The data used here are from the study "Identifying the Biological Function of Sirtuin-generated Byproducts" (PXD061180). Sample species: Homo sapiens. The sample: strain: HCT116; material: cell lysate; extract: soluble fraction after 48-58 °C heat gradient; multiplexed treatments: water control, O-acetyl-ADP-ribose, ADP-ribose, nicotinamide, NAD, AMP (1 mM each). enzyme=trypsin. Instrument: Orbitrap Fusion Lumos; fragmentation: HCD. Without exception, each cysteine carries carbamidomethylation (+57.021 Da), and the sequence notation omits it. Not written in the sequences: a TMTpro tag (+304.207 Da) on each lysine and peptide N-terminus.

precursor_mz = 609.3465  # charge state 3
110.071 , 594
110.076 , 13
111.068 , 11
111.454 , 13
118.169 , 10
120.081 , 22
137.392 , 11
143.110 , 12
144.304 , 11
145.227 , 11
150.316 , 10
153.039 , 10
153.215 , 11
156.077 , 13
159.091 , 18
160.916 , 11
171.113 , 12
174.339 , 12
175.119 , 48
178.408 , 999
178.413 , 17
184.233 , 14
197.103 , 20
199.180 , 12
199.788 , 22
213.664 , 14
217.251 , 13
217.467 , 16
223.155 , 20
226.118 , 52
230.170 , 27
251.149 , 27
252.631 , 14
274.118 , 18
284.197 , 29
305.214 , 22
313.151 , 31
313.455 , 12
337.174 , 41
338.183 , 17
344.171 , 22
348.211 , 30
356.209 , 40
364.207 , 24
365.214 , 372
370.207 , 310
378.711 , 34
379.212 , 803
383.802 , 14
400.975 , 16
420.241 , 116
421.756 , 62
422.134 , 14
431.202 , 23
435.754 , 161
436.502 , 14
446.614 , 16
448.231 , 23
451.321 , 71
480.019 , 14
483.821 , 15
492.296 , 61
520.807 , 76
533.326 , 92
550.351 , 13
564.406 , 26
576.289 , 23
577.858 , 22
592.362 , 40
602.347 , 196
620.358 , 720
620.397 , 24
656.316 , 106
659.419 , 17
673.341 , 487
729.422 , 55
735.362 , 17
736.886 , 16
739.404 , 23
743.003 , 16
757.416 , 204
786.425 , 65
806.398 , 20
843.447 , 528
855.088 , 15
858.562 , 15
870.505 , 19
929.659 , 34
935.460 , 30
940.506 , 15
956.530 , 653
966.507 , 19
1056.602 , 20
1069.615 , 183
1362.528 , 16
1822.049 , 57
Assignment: DLSHILGIPQSWR
Estimated probability: 99%
Theoretical neutral mass: 1825.0171 Da
Matched intensity: 70%
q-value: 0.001
Source protein: E3 ubiquitin-protein ligase RNF213 (RNF213, Q63HN8)
Protein positions: 661-673
Protein's organism: Homo sapiens
Ions assigned:
H immonium 110.071
W immonium 159.091
int LG 171.113
y1 175.119
int HI-CO 223.155
int PQ 226.118
int HI 251.149
int SW 274.118
int ILG 284.197
tag ion 305.214
int PQS 313.151
y5++ 337.174
int LSH 338.183
y2-NH3 344.171
b4-H2O++ 370.207
b4++ 379.212
b1 420.241
y3-NH3 431.202
b5++ 435.754
y3 448.231
b6++ 492.296
b7++ 520.807
b2 533.326
y4 576.289
a3 592.362
b3-H2O 602.347
b3 620.358
y5-NH3 656.316
y5 673.341
a4 729.422
b4-H2O 739.404
b4 757.416
y6 786.425
y7 843.447
b5 870.505
y8 956.530
y9 1069.615